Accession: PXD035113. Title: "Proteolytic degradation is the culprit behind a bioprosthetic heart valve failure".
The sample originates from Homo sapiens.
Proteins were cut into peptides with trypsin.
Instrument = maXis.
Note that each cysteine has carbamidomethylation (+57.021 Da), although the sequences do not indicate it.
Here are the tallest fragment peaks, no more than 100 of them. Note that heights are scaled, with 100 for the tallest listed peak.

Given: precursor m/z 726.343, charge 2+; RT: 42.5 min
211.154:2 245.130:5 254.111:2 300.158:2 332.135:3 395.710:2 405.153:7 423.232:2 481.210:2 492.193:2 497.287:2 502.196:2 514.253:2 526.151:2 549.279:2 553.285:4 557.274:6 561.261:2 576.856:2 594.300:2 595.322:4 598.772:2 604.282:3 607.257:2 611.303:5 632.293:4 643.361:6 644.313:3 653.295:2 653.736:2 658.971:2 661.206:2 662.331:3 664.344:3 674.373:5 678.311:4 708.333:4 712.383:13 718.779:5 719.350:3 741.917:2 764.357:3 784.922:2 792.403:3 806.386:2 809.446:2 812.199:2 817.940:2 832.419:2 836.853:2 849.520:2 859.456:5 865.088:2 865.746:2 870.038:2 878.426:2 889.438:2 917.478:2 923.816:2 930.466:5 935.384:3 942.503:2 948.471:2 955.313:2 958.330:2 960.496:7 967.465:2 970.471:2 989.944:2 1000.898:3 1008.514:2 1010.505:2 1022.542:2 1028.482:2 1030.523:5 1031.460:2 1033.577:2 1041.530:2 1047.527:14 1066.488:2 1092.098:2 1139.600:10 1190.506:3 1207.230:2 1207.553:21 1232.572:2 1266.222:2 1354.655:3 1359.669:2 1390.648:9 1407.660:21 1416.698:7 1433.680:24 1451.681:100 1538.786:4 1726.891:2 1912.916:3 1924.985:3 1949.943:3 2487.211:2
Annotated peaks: 423.232 (y3+), 712.383 (y6+), 859.456 (y7+), 960.496 (y8+), 1047.527 (y9+), 1207.553 (y10+), 604.282 (y10++), 245.130 (b2+), 405.153 (b3+), 492.193 (b4+), 553.285 (y4-NH3+), 1451.681 (p+)
Peptide call: PFCSTFAAFFTR - 99%
PTMs: only the fixed ones
Calculated mass: 1450.6704 Da
Explained intensity: 40%
Protein: Transketolase (TKT, P29401)
Species: Homo sapiens
Peptide ends: one end was not made by the enzyme